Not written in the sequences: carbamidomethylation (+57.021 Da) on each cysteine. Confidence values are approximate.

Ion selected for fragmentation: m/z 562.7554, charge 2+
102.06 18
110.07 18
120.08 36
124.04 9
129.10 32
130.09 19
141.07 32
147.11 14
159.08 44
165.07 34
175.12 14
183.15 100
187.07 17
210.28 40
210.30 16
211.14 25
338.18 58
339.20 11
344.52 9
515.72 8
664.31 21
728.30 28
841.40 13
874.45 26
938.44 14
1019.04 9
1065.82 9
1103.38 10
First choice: GEPIQM(ox)DYR
Probability correct: 99%
Could also be: nothing close
Backbone bonds with an ion: 4 of 8
Protein: ABC transporter substrate-binding protein (ttg2D, Q0K680)
Protein positions: 145-153
Protein's organism: Cupriavidus necator
Observed mass: 1123.496 Da
Residues whose order the peaks leave open: G1-E2, P3-I4, Q5-D7
Identified fragments: 175.12 is y1; 338.18 is y2; 728.30 is y5; 938.44 is y7; 187.07 is b2; 874.45 is y7-CH4SO; 159.08 is a2; 339.20 is int(PIQ); 102.06 is imm E

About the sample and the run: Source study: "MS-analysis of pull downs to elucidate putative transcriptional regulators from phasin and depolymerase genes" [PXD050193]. The origin of the sample is Cupriavidus necator H16. Recorded for this sample: strain: Re2058/pCB113 (derived from H16); material: promoter pull-down eluate from crude protein extract; medium: mineral salts medium with canola oil and urea; treatment: promoter DNA pull-down. The protease here was trypsin. Data acquired on Q Exactive HF. Fragments with a clear isotope pattern were recalculated as singly charged ions.